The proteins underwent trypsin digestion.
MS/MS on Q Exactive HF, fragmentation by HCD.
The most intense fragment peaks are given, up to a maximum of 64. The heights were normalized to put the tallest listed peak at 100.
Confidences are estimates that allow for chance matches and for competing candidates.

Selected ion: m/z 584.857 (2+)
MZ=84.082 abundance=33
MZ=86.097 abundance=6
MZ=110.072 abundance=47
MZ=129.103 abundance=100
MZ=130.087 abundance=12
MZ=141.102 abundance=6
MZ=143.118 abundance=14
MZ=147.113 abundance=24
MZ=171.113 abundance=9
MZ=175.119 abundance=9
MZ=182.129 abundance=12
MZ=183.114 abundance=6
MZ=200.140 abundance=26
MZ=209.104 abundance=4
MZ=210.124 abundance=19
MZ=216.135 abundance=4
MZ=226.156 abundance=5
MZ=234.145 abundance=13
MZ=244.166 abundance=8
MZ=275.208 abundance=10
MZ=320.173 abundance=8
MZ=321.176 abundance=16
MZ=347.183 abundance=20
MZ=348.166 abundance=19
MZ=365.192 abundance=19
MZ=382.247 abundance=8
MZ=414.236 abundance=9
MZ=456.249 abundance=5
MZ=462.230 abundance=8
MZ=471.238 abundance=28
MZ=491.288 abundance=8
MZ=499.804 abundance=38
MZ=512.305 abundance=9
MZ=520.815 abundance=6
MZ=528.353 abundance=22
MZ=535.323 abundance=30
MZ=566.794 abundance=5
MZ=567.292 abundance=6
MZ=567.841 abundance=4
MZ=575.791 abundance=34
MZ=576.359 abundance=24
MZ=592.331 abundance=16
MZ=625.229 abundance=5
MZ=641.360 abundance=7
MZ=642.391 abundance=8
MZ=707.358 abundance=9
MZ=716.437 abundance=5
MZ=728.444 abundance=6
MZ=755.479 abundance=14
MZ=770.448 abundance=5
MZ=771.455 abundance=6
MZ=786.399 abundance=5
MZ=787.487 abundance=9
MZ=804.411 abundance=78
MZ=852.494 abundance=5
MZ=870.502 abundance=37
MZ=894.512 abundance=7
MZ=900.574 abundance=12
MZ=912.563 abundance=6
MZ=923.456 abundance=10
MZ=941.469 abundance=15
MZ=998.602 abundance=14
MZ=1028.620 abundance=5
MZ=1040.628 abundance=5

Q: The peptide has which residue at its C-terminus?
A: Lysine (K).

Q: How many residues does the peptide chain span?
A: 11 residues in total.

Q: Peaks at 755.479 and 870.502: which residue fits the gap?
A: Gap 115.023: aspartate (D), residue mass 115.027.

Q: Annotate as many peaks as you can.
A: 84.082 is immonium K-NH3, 86.097 is immonium L/I, 129.103 is y1-H2O, 130.087 is y1-NH3, 143.118 is a2, 147.113 is y1, 171.113 is b2, 275.208 is y2, 382.247 is int PGVK, 414.236 is b4, 491.288 is y9-NH3²⁺, 499.804 is y9²⁺, 528.353 is y5, 535.323 is y10²⁺, 641.360 is b6, 642.391 is y6, 755.479 is y7, 852.494 is y8-H2O, 870.502 is y8, 894.512 is b9, 998.602 is y9

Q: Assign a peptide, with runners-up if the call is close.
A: {"VAKDLNPGVKK": "secure"}
Probably mixed in: QVHPDTGISSK, charge 2, m/z 584.80; its peaks: 234.145 is y2, 321.176 is y3, 365.192 is b3, 592.331 is y6, 707.358 is y7, 804.411 is y8, 941.469 is y9